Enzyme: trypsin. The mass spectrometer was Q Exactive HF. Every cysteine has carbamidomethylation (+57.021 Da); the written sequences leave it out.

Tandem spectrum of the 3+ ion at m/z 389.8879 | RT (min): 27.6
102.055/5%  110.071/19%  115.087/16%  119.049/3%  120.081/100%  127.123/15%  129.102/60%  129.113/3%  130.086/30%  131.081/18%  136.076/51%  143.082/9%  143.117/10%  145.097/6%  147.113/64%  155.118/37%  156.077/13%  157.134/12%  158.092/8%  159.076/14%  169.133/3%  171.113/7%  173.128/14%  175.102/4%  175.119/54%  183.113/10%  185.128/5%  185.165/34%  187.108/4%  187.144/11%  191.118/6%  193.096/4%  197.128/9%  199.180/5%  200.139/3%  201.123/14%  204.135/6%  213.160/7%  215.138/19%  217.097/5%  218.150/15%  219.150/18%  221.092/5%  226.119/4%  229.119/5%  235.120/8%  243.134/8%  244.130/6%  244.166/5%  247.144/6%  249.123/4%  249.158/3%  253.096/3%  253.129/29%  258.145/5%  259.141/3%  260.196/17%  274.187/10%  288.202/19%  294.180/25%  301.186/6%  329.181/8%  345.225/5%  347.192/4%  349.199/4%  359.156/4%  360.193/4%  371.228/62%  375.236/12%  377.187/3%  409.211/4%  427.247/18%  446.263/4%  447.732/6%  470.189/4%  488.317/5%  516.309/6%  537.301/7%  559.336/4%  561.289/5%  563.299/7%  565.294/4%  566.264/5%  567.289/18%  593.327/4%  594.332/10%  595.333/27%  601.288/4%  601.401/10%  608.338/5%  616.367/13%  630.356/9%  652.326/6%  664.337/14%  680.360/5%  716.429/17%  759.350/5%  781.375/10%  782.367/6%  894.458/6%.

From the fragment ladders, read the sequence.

The precursor sits at m/z 389.8879 with charge 3+, so the neutral mass is 1166.642 Da.

y series from the C-terminal end, starting value H2O + H+ (19.018):
y1 175.119: +156.101 = R
y2 274.187: +99.068 = V
y3 375.236: +101.049 = T
y4 488.317: +113.081 = L/I
y5 601.401: +113.084 = L/I
y6 716.429: +115.028 = D
From: last y ion; to: whole peptide (MH+); difference: 451.22 = residues not identified by this step

b series, reading in from the N-terminus, initial value a proton (1.007):
b2 143.082: +142.075 = possibly A + A
b3 244.130: +101.048 = T
b(n) 894.458: +650.328 = residues not identified by this step
MH+ - H2O - last b ion: 255.18 = possibly R + V (order not shown)

Given the precursor mass, the b ion at 244.130 and the y ion at 716.429 break bonds that are 208.10 apart: possibly A + H (order not shown)

Sequence with mass gaps: <142.075>T<208.10>DLLTVR. Read L as L or I.

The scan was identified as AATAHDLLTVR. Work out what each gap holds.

AA accounts for the 142.075 gap (calc. 142.074).
AH accounts for the 208.10 gap (calc. 208.096).
Calculated mass 1166.641 Da; observed 1166.642 Da.

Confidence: 99%
Assignments: y1 at 175.119 | imm. H at 110.071 | y7^2 at 427.247 | y6 at 716.429 | a2 at 115.087 | y3 at 375.236 | y2 at 274.187 | y5 at 601.401 | b2 at 143.082 | y1-NH3 at 158.092 | b3 at 244.130 | b9 at 894.458 | b9^2 at 447.732 | y4 at 488.317 | b3-H2O at 226.119 | imm. R at 129.113